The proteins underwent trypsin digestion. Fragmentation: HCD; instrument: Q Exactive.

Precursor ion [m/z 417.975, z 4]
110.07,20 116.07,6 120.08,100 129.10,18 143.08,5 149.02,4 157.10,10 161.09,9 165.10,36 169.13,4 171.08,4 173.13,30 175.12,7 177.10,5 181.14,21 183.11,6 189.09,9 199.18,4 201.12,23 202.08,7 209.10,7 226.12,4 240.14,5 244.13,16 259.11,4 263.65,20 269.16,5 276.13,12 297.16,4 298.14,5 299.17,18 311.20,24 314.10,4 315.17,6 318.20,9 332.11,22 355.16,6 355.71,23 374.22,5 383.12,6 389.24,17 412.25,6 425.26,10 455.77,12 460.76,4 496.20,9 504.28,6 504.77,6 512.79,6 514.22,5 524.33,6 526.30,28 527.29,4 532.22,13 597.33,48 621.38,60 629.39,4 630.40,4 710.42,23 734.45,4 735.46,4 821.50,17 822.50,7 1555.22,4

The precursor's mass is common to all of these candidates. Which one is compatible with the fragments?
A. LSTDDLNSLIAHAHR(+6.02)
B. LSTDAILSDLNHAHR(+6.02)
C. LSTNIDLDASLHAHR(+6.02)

(A)
Matches among the b and y ions: 14 for A, 6 for B and 6 for C.

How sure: almost certain
Fragment ions:
- Imm-H, 110.07
- a2+, 173.13
- y1+, 181.14
- b2-H2O+, 183.11
- b2+, 201.12
- y4++, 263.65
- int(LNS-H2O), 297.16
- y5++, 299.17
- int(TDD-H2O), 314.10
- int(LNS), 315.17
- y2+, 318.20
- int(TDD), 332.11
- y6++, 355.71
- y3+, 389.24
- y7++, 412.25
- y8++, 455.77
- y9-NH3++, 504.28
- y9++, 512.79
- b5-H2O+, 514.22
- y4+, 526.30
- b5+, 532.22
- y5+, 597.33
- y6+, 710.42